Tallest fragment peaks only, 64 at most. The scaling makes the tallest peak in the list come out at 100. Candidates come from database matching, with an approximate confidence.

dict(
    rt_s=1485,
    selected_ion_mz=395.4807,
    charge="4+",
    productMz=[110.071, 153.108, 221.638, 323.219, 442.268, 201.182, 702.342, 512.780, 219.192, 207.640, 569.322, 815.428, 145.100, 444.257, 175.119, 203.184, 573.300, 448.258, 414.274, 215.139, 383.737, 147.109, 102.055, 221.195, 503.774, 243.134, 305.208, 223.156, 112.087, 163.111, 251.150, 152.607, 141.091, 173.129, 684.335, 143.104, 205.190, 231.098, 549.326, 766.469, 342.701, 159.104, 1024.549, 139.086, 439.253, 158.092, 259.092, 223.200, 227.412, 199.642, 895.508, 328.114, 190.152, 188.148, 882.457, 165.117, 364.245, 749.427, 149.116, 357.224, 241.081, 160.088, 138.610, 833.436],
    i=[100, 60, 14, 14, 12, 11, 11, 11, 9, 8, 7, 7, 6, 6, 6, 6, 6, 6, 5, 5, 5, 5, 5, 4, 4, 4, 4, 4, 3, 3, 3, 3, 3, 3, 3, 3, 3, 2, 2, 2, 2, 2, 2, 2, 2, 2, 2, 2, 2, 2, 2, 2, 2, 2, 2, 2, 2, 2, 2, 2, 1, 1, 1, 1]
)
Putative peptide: (itraq8)-HEIELAMK(itraq8)
Reliability: fair
Precursor neutral mass: 1577.894 Da
Peaks accounted for: imm E (102.055); imm H (110.071); b1^2+ (221.638); whole tag (305.208); b3^2+ (342.701); y4^2+ (383.737); a1 (414.274); y5-H2O^2+ (439.253); b1 (442.268); y5^2+ (448.258); y7^2+ (569.322); y4 (766.469); y5 (895.508)

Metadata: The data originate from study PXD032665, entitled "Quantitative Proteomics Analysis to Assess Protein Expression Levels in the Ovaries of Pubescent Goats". Sample species: Capra hircus. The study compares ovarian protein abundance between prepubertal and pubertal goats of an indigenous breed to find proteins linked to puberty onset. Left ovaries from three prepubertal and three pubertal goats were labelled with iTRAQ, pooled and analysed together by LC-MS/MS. The sample: strain: Anhui white goat; material: ovary; itraq mix: prepubertal and pubertal ovaries. The peptides come from proteins digested with trypsin. Data were collected on Q Exactive HF.